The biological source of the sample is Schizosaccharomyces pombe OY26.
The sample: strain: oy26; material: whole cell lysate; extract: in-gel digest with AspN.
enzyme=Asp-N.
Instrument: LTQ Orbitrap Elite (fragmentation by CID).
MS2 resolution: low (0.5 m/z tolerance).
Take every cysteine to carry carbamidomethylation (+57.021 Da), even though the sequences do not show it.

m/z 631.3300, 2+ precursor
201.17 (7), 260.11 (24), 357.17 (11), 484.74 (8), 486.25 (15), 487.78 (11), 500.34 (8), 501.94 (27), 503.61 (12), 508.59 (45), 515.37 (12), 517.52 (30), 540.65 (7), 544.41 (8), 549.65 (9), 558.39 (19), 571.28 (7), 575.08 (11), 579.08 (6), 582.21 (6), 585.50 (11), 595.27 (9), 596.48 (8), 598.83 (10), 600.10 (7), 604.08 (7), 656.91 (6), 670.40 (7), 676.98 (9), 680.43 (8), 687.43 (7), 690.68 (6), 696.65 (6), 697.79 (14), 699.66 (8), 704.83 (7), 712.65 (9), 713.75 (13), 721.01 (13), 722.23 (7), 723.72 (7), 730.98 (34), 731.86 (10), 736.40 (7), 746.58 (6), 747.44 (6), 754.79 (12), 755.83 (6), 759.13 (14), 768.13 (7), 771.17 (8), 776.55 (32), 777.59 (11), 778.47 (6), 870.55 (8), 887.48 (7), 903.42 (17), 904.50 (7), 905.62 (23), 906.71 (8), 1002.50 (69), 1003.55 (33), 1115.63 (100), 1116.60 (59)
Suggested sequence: DIQEFNRVLQ
Probability correct: 99%
Other contenders: nothing close
Mods: none; Formula: C55H88N16O18; Monoisotopic mass: 1260.6463 Da; Mass error: -0.6 ppm; Source protein: Ubiquitin carboxyl-terminal hydrolase 15 (ubp15, Q9UTT1); Location: 311-320; Taxon: Schizosaccharomyces pombe; Neutral mass: 1260.645 Da; Order not fixed by the main ion series: D1-I2, F5-N6
Identified fragments: 260.11 is y2 | 515.37 is y4 | 776.55 is y6 | 905.62 is y7 | 517.52 is y8++ | 357.17 is b3 | 486.25 is b4 | 747.44 is b6 | 903.42 is b7 | 1002.50 is b8 | 501.94 is b8++ | 1115.63 is b9 | 558.39 is b9++ | 887.48 is y7-H2O | 201.17 is a2 | 777.59 is y6 13C | 904.50 is b7 13C | 906.71 is y7 13C | 1003.55 is b8 13C | 1116.60 is b9 13C